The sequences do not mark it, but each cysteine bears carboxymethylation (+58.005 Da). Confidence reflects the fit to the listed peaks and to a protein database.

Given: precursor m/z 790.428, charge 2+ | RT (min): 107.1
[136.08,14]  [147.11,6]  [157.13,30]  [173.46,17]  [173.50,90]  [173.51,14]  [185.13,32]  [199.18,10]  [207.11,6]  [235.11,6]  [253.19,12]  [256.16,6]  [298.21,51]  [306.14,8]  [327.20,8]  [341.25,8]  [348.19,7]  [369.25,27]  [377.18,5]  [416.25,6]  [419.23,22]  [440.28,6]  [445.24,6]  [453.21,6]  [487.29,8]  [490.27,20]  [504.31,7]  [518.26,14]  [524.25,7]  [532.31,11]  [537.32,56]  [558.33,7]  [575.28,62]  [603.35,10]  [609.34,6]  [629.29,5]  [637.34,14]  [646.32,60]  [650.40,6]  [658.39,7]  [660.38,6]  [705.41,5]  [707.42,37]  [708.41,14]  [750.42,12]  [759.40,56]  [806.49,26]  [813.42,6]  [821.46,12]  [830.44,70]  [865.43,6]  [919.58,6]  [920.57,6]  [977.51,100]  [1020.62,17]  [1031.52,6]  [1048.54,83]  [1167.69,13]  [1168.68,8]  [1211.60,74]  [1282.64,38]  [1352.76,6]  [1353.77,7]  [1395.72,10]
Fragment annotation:
mz,ion
147.11,y1
518.26,y4
575.28,y5
646.32,y6
759.40,y7
830.44,y8
977.51,y9
1048.54,y10
1211.60,y11
1282.64,y12
1395.72,y13
185.13,b2
298.21,b3
369.25,b4
532.31,b5
603.35,b6
750.42,b7
821.46,b8
629.29,y6-NH3
1031.52,y10-NH3
157.13,a2
341.25,a4
504.31,a5
207.11,AY-CO internal
235.11,AY internal
256.16,ALA internal
306.14,AYA internal
348.19,LAY internal
419.23,LAYA internal
453.21,AYAF internal
136.08,Y immonium
Suggested sequence: ALLAYAFALAGNQEK, 0.99
Molecular formula: C73H114N18O21 | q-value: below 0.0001
Likely co-fragmented peptide: LLGQFTLVGIPPAPR/2 at m/z 789.97, with y5 537.32, y6 650.40, y7 707.42, y8 806.49, y10 1020.62, y11 1167.69, y13 1352.76

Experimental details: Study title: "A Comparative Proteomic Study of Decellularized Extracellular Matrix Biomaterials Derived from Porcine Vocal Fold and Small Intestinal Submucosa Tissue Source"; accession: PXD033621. This sample is of Sus scrofa origin. Conditions of this sample: material: vocal fold; treatment: native (not decellularized). Cleaved with trypsin. Recorded on Orbitrap Fusion.